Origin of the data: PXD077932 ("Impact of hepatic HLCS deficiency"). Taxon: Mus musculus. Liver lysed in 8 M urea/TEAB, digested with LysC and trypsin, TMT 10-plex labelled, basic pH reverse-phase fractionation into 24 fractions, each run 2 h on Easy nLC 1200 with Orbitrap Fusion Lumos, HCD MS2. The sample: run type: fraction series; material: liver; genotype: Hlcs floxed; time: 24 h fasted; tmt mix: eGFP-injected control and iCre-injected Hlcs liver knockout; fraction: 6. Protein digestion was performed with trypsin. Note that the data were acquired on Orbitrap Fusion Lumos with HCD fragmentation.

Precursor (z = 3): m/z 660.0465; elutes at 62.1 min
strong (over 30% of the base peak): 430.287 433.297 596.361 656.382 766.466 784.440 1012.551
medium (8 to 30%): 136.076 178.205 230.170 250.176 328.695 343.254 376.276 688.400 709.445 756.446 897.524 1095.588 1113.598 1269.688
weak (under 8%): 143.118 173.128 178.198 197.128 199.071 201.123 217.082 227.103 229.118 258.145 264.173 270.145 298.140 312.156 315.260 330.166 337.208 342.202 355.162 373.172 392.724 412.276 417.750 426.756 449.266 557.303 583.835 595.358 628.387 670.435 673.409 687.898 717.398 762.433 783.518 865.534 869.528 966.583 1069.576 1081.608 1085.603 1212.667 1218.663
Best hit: [TMT6plex]-ISPEQIDTVGIYGK[TMT6plex] - very high
Calculated monoisotopic mass: 1977.1188 Da
Error: -0.6 ppm
Matched intensity: 86%
Backbone bonds with an ion: 12 of 13
Protein: Galectin-8 (Lgals8, Q9JL15)
Location: 129-142
Organism: Mus musculus
Fragment assignments: 376.28 y1, 433.30 y2, 596.36 y3, 709.45 y4, 766.47 y5, 865.53 y6, 966.58 y7, 1081.61 y8, 343.25 b1, 430.29 b2, 656.38 b4, 784.44 b5, 897.52 b6, 1012.55 b7, 1113.60 b8, 1212.67 b9, 1269.69 b10, 717.40 y11-H2O^2, 412.28 b2-H2O, 1095.59 b8-H2O, 315.26 a1, 628.39 a4, 756.45 a5, 869.53 a6, 1085.60 a8, 173.13 internal TV-CO, 199.07 internal DT-H2O, 201.12 internal TV, 217.08 internal DT, 227.10 internal PE, 229.12 internal ID, 258.15 internal TVG, 312.16 internal IDT-H2O, 330.17 internal IDT, 355.16 internal PEQ, 373.17 internal DTVG, 136.08 imm Y, 230.17 tag ion